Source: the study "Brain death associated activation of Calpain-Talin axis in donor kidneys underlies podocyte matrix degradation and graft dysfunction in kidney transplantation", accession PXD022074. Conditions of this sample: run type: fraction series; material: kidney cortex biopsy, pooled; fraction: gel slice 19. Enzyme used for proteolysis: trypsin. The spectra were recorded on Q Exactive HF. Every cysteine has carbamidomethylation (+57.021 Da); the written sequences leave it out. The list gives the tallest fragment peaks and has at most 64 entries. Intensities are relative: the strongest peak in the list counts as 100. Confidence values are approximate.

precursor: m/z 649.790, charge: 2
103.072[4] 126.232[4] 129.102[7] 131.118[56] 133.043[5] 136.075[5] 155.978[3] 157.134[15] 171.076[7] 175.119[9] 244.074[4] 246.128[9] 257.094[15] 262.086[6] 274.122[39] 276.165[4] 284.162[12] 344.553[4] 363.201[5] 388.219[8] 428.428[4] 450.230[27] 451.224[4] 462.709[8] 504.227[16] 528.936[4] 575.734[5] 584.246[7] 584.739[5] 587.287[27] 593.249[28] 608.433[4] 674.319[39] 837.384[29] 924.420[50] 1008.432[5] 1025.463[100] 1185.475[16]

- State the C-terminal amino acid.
  R, that is, arginine.

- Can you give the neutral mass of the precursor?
  1297.565 Da, obtained as 2 × (m/z − 1.00728).

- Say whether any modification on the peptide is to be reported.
  No, none to report.

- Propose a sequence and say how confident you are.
  LCTSYSHSSTR, probable, 90%

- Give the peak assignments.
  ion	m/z
y1	175.119
y2	276.165
y3	363.201
y4	450.230
y5	587.287
y6	674.319
y7	837.384
y8	924.420
y8++	462.709
y9	1025.463
y10++	593.249
b2	274.122
y9-NH3	1008.432
y9-H2O++	504.227
y10-H2O++	584.246
y10-NH3++	584.739
a2	246.128
internal-CT-H2O	244.074
internal-CT	262.086
imm C(cam)	133.043
imm Y	136.075

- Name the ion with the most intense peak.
  The peak at m/z 1025.463 belongs to y9, i.e. the last 9 residues (TSYSHSSTR), charge 1+.

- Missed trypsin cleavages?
  There are none.

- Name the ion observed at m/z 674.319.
  m/z 674.319 is due to y6, that is, the last 6 residues (SHSSTR), charge 1+.